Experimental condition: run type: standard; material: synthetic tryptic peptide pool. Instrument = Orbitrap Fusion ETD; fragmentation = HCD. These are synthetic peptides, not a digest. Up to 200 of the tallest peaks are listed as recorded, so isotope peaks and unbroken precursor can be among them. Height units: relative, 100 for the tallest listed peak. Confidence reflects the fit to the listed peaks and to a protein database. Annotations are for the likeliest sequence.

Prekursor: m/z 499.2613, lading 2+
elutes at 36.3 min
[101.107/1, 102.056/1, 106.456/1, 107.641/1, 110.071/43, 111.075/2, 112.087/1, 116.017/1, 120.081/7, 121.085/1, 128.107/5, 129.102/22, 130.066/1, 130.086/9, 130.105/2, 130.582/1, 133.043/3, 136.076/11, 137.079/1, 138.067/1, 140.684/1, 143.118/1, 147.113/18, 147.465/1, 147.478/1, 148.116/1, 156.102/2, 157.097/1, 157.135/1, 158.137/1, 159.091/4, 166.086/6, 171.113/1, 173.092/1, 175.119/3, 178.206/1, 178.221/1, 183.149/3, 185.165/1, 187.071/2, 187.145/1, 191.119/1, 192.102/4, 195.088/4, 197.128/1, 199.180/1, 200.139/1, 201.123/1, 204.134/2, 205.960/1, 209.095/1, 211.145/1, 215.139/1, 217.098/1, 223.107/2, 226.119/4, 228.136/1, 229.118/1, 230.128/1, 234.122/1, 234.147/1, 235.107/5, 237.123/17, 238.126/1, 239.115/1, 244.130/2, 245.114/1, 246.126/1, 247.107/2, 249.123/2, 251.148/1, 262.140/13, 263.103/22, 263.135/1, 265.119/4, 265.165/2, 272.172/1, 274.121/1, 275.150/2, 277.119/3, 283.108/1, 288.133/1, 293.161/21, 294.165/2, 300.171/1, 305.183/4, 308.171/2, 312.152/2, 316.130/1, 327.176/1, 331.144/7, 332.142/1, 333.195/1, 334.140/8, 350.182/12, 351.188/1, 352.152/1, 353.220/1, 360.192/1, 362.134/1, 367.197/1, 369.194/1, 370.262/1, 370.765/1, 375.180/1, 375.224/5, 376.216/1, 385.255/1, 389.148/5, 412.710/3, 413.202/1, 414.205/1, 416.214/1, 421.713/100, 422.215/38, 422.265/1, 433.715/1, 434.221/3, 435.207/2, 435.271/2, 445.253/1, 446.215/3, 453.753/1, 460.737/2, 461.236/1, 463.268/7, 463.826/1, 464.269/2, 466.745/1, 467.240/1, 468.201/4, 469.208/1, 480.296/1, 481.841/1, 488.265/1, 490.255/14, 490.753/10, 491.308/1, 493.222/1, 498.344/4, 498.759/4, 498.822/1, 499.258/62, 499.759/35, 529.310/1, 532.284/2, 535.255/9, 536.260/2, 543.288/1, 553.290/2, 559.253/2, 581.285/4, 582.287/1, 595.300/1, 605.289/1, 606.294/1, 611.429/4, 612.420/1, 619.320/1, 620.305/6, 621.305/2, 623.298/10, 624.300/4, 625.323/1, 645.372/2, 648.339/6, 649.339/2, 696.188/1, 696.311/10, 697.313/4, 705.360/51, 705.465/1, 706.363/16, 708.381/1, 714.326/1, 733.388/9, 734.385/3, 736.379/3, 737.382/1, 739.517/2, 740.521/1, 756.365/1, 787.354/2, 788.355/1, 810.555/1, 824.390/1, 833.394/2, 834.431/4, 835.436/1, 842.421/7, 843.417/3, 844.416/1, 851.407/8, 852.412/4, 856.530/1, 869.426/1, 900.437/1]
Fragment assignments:
- immonium K, 101.107
- immonium H, 110.071
- immonium H isotope, 111.075
- a1+, 128.107
- y1-H2O+, 129.102
- y1-NH3+, 130.086
- y1-H2O+ isotope, 130.105
- immonium C(cam), 133.043
- int. GI-CO, 143.118
- y1+, 147.113
- y1+ isotope, 148.116
- b1+, 156.102
- int. GI, 171.113
- int. HG, 195.088
- int. LD-CO, 201.123
- int. LD, 229.118
- y2-H2O+, 244.130
- y2-NH3+, 245.114
- int. IC[Carbamidomethyl]-CO, 246.126
- y2+, 262.140
- a2+, 265.165
- int. IC[Carbamidomethyl], 274.121
- b2-H2O+, 275.150
- b2+, 293.161
- b2+ isotope, 294.165
- int. HGI, 308.171
- b5++, 312.152
- int. GIC[Carbamidomethyl], 331.144
- b3+, 350.182
- b3+ isotope, 351.188
- y3+, 375.224
- int. C[Carbamidomethyl]LD, 389.148
- y7-H2O++, 412.710
- y7-NH3++, 413.202
- y7++, 421.713
- y7++ isotope, 422.215
- a4+, 435.271
- b4-H2O+, 445.253
- b4+, 463.268
- b4+ isotope, 464.269
- int. HGIC[Carbamidomethyl], 468.201
- int. HGIC[Carbamidomethyl] isotope, 469.208
- prec-H2O++, 490.255
- prec-H2O++ isotope, 490.753
- prec++, 499.258
- prec++ isotope, 499.759
- y4+, 535.255
- y4+ isotope, 536.260
- a5+, 595.300
- b5-H2O+, 605.289
- b5-H2O+ isotope, 606.294
- b5+, 623.298
- b5+ isotope, 624.300
- y5+, 648.339
- y5+ isotope, 649.339
- y6+, 705.360
- y6+ isotope, 706.363
- b6+, 736.379
- b6+ isotope, 737.382
- b7-H2O+, 833.394
- y7+, 842.421
- y7+ isotope, 843.417
- y7+ 2nd isotope, 844.416
- b7+, 851.407
- b7+ isotope, 852.412
First choice: [Acetyl]-LHGIC[Carbamidomethyl]LDK
Est. probability: 90%
Not ruled out: none close
PTMs: acetylation on the N-terminus and carbamidomethylation on C5
Formula: C43H72N12O13S
Calculated monoisotopic mass: 996.5063 Da
Bonds covered: 7 of 7
Residues whose order the peaks leave open: none